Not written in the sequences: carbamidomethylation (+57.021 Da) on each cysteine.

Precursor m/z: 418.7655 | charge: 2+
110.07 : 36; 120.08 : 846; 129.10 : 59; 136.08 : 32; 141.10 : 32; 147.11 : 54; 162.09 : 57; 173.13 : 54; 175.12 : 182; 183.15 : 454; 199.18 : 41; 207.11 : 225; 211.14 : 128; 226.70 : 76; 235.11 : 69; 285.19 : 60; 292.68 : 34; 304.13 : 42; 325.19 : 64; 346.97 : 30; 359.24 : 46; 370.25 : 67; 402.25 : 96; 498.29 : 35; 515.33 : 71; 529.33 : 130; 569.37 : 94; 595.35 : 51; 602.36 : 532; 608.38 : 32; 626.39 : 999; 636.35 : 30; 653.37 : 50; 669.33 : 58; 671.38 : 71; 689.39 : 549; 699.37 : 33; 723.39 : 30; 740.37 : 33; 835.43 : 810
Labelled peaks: {"y1-H2O": 129.10, "y1": 147.11, "a2": 183.15, "b2": 211.14, "y5": 529.33, "y6-H2O": 608.38, "y6": 626.39}
Match: PLPPLTAK
Confidence: very likely
Mods: none
Elemental formula: C40H69N9O10
Share of listed intensity explained: 29%
Backbone bonds with an ion: 3 of 7
Protein match: Inner nuclear membrane protein Man1 (LEMD3, Q9Y2U8)
Protein's organism: Homo sapiens
Observed mass: 835.516 Da

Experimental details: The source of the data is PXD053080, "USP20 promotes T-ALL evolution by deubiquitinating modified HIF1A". The specimen is from Homo sapiens. Conditions of this sample: material: cell lysate immunoprecipitate; genotype: USP20-Flag overexpression; treatment: anti-Flag (USP20-Flag) pull-down. Digest: trypsin. These spectra were measured on Orbitrap Exploris 480. Peaks come from MaxQuant's processed lists, in which most multiply charged fragments are given as 1+.